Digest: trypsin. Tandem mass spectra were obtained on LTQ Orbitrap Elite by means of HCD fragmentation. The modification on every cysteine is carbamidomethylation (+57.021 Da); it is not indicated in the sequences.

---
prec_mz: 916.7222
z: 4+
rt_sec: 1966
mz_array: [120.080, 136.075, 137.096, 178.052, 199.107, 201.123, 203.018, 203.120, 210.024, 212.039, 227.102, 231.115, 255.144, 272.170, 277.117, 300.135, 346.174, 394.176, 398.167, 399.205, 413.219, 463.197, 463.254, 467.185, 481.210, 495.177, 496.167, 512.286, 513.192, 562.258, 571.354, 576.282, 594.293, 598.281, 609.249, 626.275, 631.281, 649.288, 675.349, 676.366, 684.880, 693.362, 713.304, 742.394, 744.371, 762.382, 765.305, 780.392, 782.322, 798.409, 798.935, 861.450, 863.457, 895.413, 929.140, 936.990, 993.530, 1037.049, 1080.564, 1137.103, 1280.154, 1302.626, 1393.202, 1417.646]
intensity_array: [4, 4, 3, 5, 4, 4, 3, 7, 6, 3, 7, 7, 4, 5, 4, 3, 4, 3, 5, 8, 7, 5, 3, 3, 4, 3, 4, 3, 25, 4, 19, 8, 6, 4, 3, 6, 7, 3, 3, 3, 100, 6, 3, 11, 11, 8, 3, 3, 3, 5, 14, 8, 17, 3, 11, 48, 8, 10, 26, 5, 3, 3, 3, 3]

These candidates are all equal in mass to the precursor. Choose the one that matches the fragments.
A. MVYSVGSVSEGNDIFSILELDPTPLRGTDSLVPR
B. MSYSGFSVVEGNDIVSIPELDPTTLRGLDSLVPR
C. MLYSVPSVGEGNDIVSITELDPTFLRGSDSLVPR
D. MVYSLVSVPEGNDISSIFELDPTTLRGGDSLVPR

Result: D, MVYSLVSVPEGNDISSIFELDPTTLRGGDSLVPR.

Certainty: 99%
Identified fragments: {"120.080": "Imm-F", "136.075": "Imm-Y", "199.107": "internal PT", "201.123": "internal SL", "203.120": "a2+", "227.102": "internal PE", "231.115": "b2+", "255.144": "y2-NH3+", "272.170": "y2+", "277.117": "internal FE", "394.176": "b3+", "398.167": "internal PEGN", "463.197": "b4-H2O+", "463.254": "internal VYSL", "481.210": "b4+", "513.192": "internal PEGND", "571.354": "y5+", "576.282": "b5-H2O+", "594.293": "b5+", "626.275": "internal PEGNDI", "675.349": "b6-H2O+", "676.366": "y13-NH3++", "684.880": "y13++", "693.362": "b6+", "742.394": "y14++", "762.382": "b7-H2O+", "780.392": "b7+", "798.935": "y15++", "861.450": "b8-H2O+", "863.457": "y16++", "929.140": "y26+++", "936.990": "y17++", "993.530": "y18++", "1037.049": "y19++", "1080.564": "y20++", "1137.103": "y21++", "1280.154": "y24++", "1393.202": "y26++"}